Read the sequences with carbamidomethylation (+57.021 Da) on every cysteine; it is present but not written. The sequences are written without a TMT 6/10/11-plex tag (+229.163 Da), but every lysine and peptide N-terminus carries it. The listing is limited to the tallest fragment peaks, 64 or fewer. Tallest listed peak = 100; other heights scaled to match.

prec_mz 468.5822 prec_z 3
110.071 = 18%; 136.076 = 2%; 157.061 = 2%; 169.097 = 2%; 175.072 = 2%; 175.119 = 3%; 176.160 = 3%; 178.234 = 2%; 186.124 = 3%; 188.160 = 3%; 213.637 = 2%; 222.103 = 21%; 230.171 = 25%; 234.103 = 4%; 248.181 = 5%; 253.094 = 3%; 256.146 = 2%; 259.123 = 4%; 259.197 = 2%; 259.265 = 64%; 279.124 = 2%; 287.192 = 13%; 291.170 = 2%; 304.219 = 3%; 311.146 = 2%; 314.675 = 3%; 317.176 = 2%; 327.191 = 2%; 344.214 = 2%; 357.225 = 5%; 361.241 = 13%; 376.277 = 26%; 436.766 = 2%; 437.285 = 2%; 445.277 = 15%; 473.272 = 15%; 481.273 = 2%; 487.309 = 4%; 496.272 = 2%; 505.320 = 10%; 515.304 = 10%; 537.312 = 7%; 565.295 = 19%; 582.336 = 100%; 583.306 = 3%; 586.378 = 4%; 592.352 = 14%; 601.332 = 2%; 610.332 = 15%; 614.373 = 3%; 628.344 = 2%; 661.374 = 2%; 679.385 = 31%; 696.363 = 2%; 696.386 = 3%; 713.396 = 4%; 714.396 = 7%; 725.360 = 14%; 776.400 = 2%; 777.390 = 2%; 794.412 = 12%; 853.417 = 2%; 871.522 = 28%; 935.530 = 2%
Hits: {"GWHDSSEK": "99%"}
Formula: C56[13C]8H96N14[15N]2O19
Calculated mass: 1402.7247 Da
Bonds covered: 7 of 7
Organism: Bacillus subtilis
Order not shown by the fragments: none
Peak labels:
110.071 = 18% H immonium; 136.076 = 2% ?; 157.061 = 2% SS-18 internal; 169.097 = 2% ?; 175.072 = 2% SS internal; 175.119 = 3% ?; 176.160 = 3% ?; 178.234 = 2% ?; 186.124 = 3% ?; 188.160 = 3% ?; 213.637 = 2% ?; 222.103 = 21% ?; 230.171 = 25% whole tag; 234.103 = 4% ?; 248.181 = 5% ?; 253.094 = 3% HD internal; 256.146 = 2% ?; 259.123 = 4% ?; 259.197 = 2% a1; 259.265 = 64% ?; 279.124 = 2% ?; 287.192 = 13% b1; 291.170 = 2% ?; 304.219 = 3% ?; 311.146 = 2% ?; 314.675 = 3% ?; 317.176 = 2% ?; 327.191 = 2% ?; 344.214 = 2% ?; 357.225 = 5% ?; 361.241 = 13% ?; 376.277 = 26% y1; 436.766 = 2% ?; 437.285 = 2% ?; 445.277 = 15% a2; 473.272 = 15% b2; 481.273 = 2% ?; 487.309 = 4% y2-18; 496.272 = 2% ?; 505.320 = 10% y2; 515.304 = 10% ?; 537.312 = 7% ?; 565.295 = 19% ?; 582.336 = 100% a3; 583.306 = 3% ?; 586.378 = 4% ?; 592.352 = 14% y3; 601.332 = 2% ?; 610.332 = 15% b3; 614.373 = 3% ?; 628.344 = 2% ?; 661.374 = 2% y4-18; 679.385 = 31% y4; 696.363 = 2% ?; 696.386 = 3% ?; 713.396 = 4% ?; 714.396 = 7% ?; 725.360 = 14% b4; 776.400 = 2% y5-18; 777.390 = 2% y5-17; 794.412 = 12% y5; 853.417 = 2% ?; 871.522 = 28% ?; 935.530 = 2% ?

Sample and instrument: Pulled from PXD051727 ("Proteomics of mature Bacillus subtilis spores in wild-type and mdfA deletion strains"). In terms of species, the sample is from Bacillus subtilis PY79. Sample conditions: strain: PY79; material: mature spores; extract: high pH reversed-phase peptide fraction; fraction: 3. The sample was digested using trypsin. The peptides were measured on Orbitrap Fusion.